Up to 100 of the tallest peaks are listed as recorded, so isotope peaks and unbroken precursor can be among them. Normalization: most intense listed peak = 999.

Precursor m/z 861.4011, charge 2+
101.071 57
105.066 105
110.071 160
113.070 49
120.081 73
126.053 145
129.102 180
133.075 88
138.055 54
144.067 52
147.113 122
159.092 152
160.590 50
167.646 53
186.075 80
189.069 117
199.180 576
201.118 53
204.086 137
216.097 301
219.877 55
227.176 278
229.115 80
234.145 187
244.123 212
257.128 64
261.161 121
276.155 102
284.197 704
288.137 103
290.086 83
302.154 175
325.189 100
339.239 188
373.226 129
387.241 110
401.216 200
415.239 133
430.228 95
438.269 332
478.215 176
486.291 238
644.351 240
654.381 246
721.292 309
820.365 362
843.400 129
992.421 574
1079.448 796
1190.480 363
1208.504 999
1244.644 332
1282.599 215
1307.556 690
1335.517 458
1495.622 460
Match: ILGMVESGDVNEDESK
Match confidence: 0.99
Chemical formula: C70H116N18O30S
Calculated monoisotopic mass: 1720.7825 Da
Precursor error: +3.0 ppm
Bonds covered: 11 of 15
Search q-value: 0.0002
Measured neutral mass: 1720.788 Da
Order not fixed by the main ion series: G8-D9, N11-E12, D13-E14
What each peak is: 129.10: y1-H2O, 147.11: y1, 189.07: GM internal, 199.18: a2, 227.18: b2, 234.15: y2, 284.20: b3, 288.14: GMV internal, 302.15: LGM internal, 387.24: a4, 415.24: b4, 478.22: y4, 721.29: y6, 820.37: y7, 992.42: y9, 1079.45: y10, 1190.48: y11-H2O, 1208.50: y11, 1307.56: y12, 1495.62: y14

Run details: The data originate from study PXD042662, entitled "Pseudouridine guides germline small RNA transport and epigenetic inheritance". Sample: Arabidopsis thaliana. The study asks whether pseudouridine marks inherited germline small RNAs in Arabidopsis and mouse. This proteomics part immunoprecipitates GFP-tagged NHP2, a cofactor of the pseudouridine synthase DKC1, from Arabidopsis plants and compares it with control immunoprecipitations from wild-type Col-0 plants to find interacting proteins such as Argonautes. Sample conditions: extract: anti-GFP immunoprecipitation. For digestion, trypsin was used. What were the spectra measured on? Orbitrap Exploris 480.